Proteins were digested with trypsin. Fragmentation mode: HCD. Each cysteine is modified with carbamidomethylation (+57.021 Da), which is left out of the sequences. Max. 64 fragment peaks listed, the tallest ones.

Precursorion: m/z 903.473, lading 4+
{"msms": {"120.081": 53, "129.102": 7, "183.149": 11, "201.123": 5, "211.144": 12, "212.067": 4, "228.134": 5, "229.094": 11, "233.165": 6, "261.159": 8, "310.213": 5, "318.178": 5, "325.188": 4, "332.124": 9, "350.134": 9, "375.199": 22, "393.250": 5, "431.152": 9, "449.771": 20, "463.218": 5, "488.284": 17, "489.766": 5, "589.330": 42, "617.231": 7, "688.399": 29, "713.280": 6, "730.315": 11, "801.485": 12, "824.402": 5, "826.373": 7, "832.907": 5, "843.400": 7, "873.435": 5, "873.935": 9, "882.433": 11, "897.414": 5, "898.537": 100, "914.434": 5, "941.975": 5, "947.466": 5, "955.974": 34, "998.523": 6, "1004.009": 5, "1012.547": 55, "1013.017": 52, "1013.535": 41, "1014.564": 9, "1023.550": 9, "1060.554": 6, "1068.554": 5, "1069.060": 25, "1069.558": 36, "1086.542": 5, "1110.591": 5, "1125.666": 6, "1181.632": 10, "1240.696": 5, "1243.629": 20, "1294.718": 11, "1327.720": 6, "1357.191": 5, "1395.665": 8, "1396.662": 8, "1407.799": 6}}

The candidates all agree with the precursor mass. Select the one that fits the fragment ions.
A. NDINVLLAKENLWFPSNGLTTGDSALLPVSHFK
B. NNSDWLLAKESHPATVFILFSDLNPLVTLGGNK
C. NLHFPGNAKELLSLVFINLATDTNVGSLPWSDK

Choice B (NNSDWLLAKESHPATVFILFSDLNPLVTLGGNK). b and y ions that find a matching peak: 1 for A, 25 for B and 1 for C.

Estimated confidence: high, 90%
Peaks accounted for: 261.159 (y2+), 318.178 (y3+), 375.199 (y4+), 488.284 (y5+), 589.330 (y6+), 688.399 (y7+), 801.485 (y8+), 898.537 (y9+), 449.771 (y9++), 1125.666 (y11+), 1240.696 (y12+), 1327.720 (y13+), 229.094 (b2+), 431.152 (b4+), 617.231 (b5+), 730.315 (b6+), 843.400 (b7+), 914.434 (b8+), 1395.665 (b12+), 832.907 (b15++), 882.433 (b16++), 955.974 (b17++), 1069.060 (b19++), 1243.629 (b22++), 1357.191 (b24++), 129.102 (y1-H2O+), 212.067 (b2-NH3+), 826.373 (b7-NH3+), 897.414 (b8-NH3+), 824.402 (b15-NH3++), 873.435 (b16-H2O++), 873.935 (b16-NH3++), 947.466 (b17-NH3++), 1004.009 (b18-NH3++), 1060.554 (b19-NH3++), 183.149 (int(PL-CO)), 201.123 (int(TV)), 211.144 (int(PL)), 228.134 (int(LN)), 310.213 (int(PLV)), 325.188 (int(LNP)), 332.124 (int(FSD-H2O)), 350.134 (int(FSD)), 463.218 (int(LFSD)), 120.081 (imm. F), 1069.558 (b19++ isotope), 1396.662 (b12+ isotope)